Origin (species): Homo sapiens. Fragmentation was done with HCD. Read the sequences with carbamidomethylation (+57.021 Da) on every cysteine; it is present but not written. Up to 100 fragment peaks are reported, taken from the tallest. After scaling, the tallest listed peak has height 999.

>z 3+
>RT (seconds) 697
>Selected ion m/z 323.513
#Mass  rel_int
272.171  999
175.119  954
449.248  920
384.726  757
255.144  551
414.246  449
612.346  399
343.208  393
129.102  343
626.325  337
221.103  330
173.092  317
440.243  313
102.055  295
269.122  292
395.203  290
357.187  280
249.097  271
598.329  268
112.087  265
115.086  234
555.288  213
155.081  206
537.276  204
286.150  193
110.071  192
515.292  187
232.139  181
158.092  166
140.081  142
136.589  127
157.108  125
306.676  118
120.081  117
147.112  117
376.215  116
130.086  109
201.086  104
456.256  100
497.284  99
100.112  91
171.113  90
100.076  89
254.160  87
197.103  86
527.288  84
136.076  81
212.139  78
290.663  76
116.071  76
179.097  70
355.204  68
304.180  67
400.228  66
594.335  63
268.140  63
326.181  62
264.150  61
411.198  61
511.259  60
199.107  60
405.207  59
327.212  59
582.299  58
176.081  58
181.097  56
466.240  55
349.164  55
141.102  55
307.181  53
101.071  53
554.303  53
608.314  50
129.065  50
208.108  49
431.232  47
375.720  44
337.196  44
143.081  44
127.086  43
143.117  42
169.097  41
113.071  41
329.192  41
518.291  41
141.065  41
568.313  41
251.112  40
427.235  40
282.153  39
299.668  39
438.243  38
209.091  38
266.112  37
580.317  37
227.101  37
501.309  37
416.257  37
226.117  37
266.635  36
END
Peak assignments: y(1) at 175.119, y(2) at 272.171, y(2)++ at 136.589, y(3) at 343.208, y(4) at 414.246, y(5) at 515.292, y(6) at 612.346, y(6)++ at 306.676, y(7)++ at 384.726, y(8)++ at 449.248, b(2) at 201.086, b(3) at 357.187, b(3)++ at 179.097, b(5) at 555.288, b(6) at 626.325, y(1)-H2O at 157.108, y(1)-NH3 at 158.092, y(2)-H2O at 254.160, y(2)-NH3 at 255.144, y(3)-NH3 at 326.181, y(5)-H2O at 497.284, y(6)-H2O at 594.335, y(7)-H2O++ at 375.720, y(7)-NH3++ at 376.215, y(8)-H2O++ at 440.243, b(5)-H2O at 537.276, b(6)-H2O at 608.314, a(2) at 173.092, a(3) at 329.192, a(5) at 527.288, a(6) at 598.329, int(AA-CO) at 115.086, int(AP-CO) at 141.102, int(AA) at 143.081, int(AP) at 169.097, int(PT-CO) at 171.113, int(PT-H2O) at 181.097, int(PT) at 199.107, int(ER-H2O) at 268.140, int(ER) at 286.150, imm E at 102.055, imm R-NH3 at 112.087
Candidates:
1) AERPTAAPR (prob. 99%)
Elemental formula: C40H69N15O13 | Theoretical neutral mass: 967.5199 Da | Explained intensity: 67% | Bond coverage: 8 of 8 | Neutral mass: 967.517 Da | Stretches of unproven order: none